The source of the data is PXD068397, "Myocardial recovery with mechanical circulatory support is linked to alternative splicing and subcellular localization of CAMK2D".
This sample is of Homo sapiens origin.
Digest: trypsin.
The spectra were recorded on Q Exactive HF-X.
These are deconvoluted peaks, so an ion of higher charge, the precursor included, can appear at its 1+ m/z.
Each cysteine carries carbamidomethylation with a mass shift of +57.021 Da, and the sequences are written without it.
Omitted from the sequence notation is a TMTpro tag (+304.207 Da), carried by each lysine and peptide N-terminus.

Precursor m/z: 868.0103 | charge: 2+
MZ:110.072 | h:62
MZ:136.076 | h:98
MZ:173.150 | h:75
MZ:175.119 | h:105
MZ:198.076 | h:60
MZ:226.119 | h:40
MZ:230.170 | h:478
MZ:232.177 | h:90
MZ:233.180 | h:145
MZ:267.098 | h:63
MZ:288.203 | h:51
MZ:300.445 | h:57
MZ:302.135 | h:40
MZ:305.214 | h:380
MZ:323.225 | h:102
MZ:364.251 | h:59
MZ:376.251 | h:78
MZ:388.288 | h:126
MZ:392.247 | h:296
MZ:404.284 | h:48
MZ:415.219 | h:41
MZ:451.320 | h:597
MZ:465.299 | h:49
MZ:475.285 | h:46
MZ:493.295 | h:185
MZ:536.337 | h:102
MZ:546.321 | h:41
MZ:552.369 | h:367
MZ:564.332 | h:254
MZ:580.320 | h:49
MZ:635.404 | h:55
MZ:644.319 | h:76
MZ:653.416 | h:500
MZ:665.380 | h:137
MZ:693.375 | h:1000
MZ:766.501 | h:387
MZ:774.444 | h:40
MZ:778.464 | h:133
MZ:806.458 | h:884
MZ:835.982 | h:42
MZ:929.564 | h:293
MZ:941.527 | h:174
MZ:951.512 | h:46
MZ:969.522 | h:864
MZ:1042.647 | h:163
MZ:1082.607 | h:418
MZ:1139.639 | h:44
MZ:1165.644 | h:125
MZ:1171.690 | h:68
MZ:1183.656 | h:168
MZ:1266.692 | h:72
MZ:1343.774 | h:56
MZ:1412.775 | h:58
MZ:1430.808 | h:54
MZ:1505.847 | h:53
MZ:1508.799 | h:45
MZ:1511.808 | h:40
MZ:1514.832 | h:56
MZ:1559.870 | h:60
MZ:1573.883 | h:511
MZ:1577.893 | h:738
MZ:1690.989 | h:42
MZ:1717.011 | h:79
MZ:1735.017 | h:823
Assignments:
m/z 451.320: y1
m/z 552.369: y2
m/z 653.416: y3
m/z 766.501: y4
m/z 929.564: y5
m/z 1042.647: y6
m/z 1171.690: y7
m/z 1343.774: y9
m/z 392.247: b1
m/z 493.295: b2
m/z 564.332: b3
m/z 693.375: b4
m/z 806.458: b5
m/z 969.522: b6
m/z 1082.607: b7
m/z 1183.656: b8
m/z 635.404: y3-H2O
m/z 475.285: b2-H2O
m/z 546.321: b3-H2O
m/z 951.512: b6-H2O
m/z 1165.644: b8-H2O
m/z 1266.692: b9-H2O
m/z 364.251: a1
m/z 465.299: a2
m/z 536.337: a3
m/z 665.380: a4
m/z 778.464: a5
m/z 941.527: a6
m/z 1735.017: p
m/z 302.135: int TAE
m/z 415.219: int TAEL
m/z 136.076: immonium Y
m/z 305.214: tag ion
Best match: STAELYLTTK
Estimated probability: 99%
Alternatives: -
Modified residues: only the fixed ones
Elemental formula: C66[13C]14H133N13[15N]4O24
Explained intensity: 71%
Bonds covered: 9 of 9
Source protein: Titin (TTN, Q8WZ42)
Position in protein: 9844-9853
Organism: Homo sapiens
Observed mass: 1734.006 Da
Order not shown by the fragments: none